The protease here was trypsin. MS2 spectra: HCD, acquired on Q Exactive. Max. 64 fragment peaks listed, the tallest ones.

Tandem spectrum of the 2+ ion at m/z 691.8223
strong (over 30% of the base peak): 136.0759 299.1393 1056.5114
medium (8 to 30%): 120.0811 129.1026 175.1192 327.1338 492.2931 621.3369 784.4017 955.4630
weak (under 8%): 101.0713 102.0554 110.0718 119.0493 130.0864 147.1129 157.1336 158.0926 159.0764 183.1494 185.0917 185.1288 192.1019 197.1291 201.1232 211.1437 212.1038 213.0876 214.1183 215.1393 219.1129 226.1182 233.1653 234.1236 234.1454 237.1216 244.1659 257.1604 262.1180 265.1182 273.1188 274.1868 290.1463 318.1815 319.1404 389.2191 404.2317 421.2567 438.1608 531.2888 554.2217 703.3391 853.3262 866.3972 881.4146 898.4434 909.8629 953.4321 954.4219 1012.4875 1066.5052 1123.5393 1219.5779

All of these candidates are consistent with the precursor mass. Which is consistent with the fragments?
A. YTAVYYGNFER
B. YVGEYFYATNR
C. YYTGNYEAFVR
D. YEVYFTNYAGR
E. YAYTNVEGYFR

C fits best.

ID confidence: 99%
Matched peaks: 136.0759 immonium Y, 299.1393 a2, 1056.5114 y9, 175.1192 y1, 955.4630 y8, 120.0811 immonium F, 492.2931 y4, 621.3369 y5, 784.4017 y6, 327.1338 b2, 318.1815 int. AFV, 898.4434 y7, 219.1129 int. AF, 265.1182 int. YT, 1219.5779 y10, 102.0554 immonium E, 421.2567 y3, 159.0764 int. TG, 273.1188 int. TGN, 274.1868 y2, 237.1216 int. YT-CO, 158.0926 y1-NH3, 881.4146 y7-NH3, 257.1604 y2-NH3, 404.2317 y3-NH3